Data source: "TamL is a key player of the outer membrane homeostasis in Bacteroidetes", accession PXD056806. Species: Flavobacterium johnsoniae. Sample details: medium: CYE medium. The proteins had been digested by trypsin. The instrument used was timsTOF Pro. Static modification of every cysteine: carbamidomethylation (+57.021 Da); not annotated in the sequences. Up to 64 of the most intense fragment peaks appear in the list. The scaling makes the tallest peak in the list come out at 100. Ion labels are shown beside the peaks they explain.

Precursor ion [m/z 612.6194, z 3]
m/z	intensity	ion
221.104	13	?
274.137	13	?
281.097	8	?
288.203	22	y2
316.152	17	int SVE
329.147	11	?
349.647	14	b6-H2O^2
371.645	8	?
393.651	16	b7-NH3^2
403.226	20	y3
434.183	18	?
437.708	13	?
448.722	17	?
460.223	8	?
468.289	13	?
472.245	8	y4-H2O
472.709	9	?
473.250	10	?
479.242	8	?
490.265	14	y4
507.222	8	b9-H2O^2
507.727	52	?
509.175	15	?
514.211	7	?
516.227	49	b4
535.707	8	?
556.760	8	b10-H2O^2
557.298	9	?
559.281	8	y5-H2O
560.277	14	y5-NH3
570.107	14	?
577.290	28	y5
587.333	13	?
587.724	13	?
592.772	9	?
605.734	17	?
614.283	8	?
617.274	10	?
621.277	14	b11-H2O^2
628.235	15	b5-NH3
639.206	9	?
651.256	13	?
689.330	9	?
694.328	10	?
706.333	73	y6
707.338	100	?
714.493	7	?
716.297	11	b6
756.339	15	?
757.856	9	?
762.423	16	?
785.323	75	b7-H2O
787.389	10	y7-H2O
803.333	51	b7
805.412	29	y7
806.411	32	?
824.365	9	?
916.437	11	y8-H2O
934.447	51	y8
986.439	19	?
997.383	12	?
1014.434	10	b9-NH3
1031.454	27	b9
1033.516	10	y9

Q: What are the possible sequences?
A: QSYHEASVEVESSDIR (prob. 99%)